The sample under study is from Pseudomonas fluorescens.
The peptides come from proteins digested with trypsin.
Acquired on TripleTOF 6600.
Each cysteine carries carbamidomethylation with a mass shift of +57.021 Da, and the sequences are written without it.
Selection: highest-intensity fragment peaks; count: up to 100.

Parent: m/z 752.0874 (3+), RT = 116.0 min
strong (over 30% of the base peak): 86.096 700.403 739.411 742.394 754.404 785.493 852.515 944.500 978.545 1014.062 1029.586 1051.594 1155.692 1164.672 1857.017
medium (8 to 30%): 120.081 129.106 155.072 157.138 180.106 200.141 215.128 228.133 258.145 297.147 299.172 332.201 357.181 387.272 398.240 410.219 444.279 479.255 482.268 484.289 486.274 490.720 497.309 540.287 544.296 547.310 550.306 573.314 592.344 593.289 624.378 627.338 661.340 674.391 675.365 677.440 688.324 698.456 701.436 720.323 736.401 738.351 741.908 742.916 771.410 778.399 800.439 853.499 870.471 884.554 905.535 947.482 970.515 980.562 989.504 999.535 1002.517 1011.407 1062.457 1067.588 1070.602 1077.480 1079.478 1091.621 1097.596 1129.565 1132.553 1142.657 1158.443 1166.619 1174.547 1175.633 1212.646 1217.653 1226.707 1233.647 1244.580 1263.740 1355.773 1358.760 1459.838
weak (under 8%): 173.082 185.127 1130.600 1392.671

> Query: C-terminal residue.
R (arginine).

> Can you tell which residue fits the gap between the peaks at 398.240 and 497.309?
The step is 99.069; valine (V) has residue mass 99.068 and matches it.

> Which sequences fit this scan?
  NLAVVDSSIEAHLLDLLIYR	near certain

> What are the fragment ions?
86.096 [immonium L/I] | 200.141 [a2] | 228.133 [b2] | 299.172 [b3] | 398.240 [b4] | 444.279 [y7-H2O^2] | 497.309 [b5] | 675.365 [b13^2] | 677.440 [y5] | 870.471 [y15-H2O^2] | 905.535 [y7] | 978.545 [y17^2] | 1014.062 [y18^2] | 1070.602 [y19^2] | 1155.692 [y9] | 1355.773 [y11] | 1857.017 [y16]

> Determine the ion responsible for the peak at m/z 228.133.
What appears at m/z 228.133 is b2, namely the first 2 residues (NL), charge 1+.

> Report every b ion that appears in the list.
b2, b3, b4, b5 and b13.